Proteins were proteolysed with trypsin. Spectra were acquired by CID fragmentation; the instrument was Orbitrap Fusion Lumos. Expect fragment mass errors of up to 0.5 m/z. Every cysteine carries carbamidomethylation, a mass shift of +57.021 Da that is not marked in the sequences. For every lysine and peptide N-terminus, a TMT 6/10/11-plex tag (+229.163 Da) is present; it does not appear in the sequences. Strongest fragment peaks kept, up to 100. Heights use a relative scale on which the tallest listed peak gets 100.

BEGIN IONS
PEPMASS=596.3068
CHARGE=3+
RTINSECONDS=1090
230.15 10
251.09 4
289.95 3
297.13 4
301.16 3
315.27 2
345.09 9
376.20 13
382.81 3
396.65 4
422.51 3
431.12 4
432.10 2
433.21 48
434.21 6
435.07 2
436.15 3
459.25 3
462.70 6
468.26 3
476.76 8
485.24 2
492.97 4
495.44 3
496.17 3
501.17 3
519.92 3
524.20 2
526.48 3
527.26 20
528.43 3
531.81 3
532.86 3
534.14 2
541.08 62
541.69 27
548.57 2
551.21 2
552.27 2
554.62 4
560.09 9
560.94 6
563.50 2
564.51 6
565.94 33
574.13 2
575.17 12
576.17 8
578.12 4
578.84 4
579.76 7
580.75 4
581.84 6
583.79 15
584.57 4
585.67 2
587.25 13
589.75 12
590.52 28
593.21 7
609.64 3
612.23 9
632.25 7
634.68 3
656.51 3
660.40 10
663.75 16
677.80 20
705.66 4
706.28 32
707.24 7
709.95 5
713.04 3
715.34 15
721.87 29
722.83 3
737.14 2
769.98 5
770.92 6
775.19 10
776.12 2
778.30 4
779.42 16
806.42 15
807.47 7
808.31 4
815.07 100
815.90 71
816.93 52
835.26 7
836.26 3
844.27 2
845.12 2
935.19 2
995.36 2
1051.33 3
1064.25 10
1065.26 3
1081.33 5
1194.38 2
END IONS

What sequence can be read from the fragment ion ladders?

The neutral mass is 1785.899 Da for the 3+ precursor at m/z 596.3068.

y ions in order from the C-terminus, measured from water plus a proton (19.018):
y1 376.20: +357.18 = K(+229.16)
y2 433.21: +57.01 = G
y3 593.21: +160.00 = C(+57.02)
y5 835.26: +242.05 = possibly E + L/I, or N + Q
y6 995.36: +160.10 = C(+57.02)
Delta mass, final y ion to intact peptide (MH+): 791.55 = an open gap

b series, N-terminal end first, starting from the mass of a proton (1.007):
b1 345.09: +344.08 = D with the terminal +229.16
b2 501.17: +156.08 = R
b? 1081.33: +580.16 = an open gap
b? 1194.38: +113.05 = L/I
Delta (MH+ - H2O - last b): 574.52 = an open gap

b 501.17 plus y 995.36 differs from the neutral mass plus two protons by 291.38 = possibly C(+57.02) + M, or Q + Y
b 1081.33 plus y 835.26 differs from the neutral mass plus two protons by 128.68 = E

So far the sequence reads DR<gap 291.38>CELCGK, with masses in place of the unread parts. Read L as L or I.

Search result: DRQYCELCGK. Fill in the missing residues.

QY accounts for the 291.38 gap (calc. 291.122).
Its calculated mass is 1785.891 Da, and the precursor gives 1785.899.

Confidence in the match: almost certain
Peak assignments: 376.20 (y1 +K); 433.21 (y2 +G); 593.21 (y3 +C); 835.26 (y5 +EL); 995.36 (y6 +C); 721.87 (y9++ +RQY); 345.09 (b1 +D); 501.17 (b2 +R); 476.76 (b5++ +QYC); 1081.33 (b6 +E); 541.08 (b6++); 1194.38 (b7 +L); 677.80 (b8++ +C); 575.17 (y3-H2O); 612.23 (b3-NH3); 775.19 (b4-NH3); 706.28 (y4 or b9++); 590.52 (p-H2O+++); 434.21 (y2 M+1); 776.12 (b4-NH3 M+1); 836.26 (y5 M+1)